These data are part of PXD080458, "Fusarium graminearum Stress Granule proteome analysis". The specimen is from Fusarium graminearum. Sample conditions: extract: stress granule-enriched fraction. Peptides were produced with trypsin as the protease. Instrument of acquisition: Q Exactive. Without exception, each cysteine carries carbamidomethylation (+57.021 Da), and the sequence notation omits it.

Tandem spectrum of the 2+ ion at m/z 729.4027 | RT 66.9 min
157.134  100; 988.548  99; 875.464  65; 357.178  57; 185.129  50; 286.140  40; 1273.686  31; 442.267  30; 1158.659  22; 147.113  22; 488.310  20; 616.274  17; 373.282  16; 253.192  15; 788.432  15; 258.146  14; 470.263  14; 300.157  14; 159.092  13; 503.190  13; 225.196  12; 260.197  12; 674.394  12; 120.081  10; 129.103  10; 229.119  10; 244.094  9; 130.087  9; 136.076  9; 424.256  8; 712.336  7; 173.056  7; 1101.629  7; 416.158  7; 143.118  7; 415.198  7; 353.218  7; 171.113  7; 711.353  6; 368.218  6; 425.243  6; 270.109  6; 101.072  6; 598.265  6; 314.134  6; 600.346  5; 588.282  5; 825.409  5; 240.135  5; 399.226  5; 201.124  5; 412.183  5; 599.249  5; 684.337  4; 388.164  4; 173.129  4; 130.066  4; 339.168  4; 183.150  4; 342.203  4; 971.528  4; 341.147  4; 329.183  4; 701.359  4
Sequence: ALDGILSNWDLLK 0.99
Molecular formula: C67H108N16O20; Error: -1.2 ppm; Species: Gibberella zeae
Explained peaks: y1 (147.11) | y2 (260.20) | y3 (373.28) | y4 (488.31) | y5 (674.39) | y6 (788.43) | y7 (875.46) | y8 (988.55) | y9 (1101.63) | y10 (1158.66) | y11 (1273.69) | b2 (185.13) | b3 (300.16) | b4 (357.18) | b5 (470.26) | y1-18 (129.10) | y1-17 (130.09) | y8-17 (971.53) | b4-18 (339.17) | a2 (157.13) | a4 (329.18) | a5 (442.27) | int(GI-28) (143.12) | int(GI) (171.11) | int(DG) (173.06) | int(LS-28) (173.13) | int(LS) (201.12) | int(LD) (229.12) | int(LDG) (286.14) | int(DLL) (342.20) | int(SNW) (388.16) | int(LDGI) (399.23) | int(WDL) (415.20) | int(NWD) (416.16) | int(SNWD) (503.19) | W immonium (159.09)